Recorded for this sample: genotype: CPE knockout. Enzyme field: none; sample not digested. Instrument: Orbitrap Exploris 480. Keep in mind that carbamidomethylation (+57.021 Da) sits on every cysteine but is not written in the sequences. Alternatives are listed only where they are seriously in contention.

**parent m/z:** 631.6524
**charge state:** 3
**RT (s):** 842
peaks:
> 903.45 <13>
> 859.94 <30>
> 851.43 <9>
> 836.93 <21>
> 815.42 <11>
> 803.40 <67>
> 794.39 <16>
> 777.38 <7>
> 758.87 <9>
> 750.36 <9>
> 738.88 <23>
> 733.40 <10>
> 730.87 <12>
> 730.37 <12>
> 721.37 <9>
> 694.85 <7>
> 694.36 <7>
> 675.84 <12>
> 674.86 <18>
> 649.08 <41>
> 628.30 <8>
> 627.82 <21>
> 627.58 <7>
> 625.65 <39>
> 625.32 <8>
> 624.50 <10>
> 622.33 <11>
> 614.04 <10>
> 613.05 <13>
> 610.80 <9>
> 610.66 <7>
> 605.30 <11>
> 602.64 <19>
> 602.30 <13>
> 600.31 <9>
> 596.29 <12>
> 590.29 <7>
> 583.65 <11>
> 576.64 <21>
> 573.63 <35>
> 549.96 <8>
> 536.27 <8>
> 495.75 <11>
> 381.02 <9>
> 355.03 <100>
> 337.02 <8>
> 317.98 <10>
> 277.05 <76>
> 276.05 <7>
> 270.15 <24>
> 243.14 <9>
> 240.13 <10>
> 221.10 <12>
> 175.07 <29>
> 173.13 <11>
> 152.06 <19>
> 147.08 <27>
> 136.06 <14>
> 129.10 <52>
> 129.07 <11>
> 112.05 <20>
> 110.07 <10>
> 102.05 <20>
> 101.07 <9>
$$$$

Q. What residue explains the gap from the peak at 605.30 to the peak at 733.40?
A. Gap: 128.10 | Match: lysine (K) | Residue mass: 128.09

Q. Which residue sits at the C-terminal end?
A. A = alanine.

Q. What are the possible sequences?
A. {"SSIEQKTEGAEKKQQMA": "99%"}

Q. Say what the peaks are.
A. 221.10 (y2 +MA); 605.30 (y5 +KQQ); 733.40 (y6 +K); 495.75 (y9++ +GAE); 610.80 (y11++ +TE); 674.86 (y12++ +K); 738.88 (y13++ +Q); 803.40 (y14++ +E); 859.94 (y15++ +I); 573.63 (y15+++); 602.64 (y16+++ +S); 175.07 (b2 +SS); 903.45 (b8); 836.93 (b15++); 730.37 (y13-NH3++); 794.39 (y14-H2O++); 851.43 (y15-NH3++); 270.15 (b3-H2O); 147.08 (a2); 625.65 (prec-H2O+++); 101.07 (imm. Q); 102.05 (imm. E); 730.87 (y13-NH3++ 13C)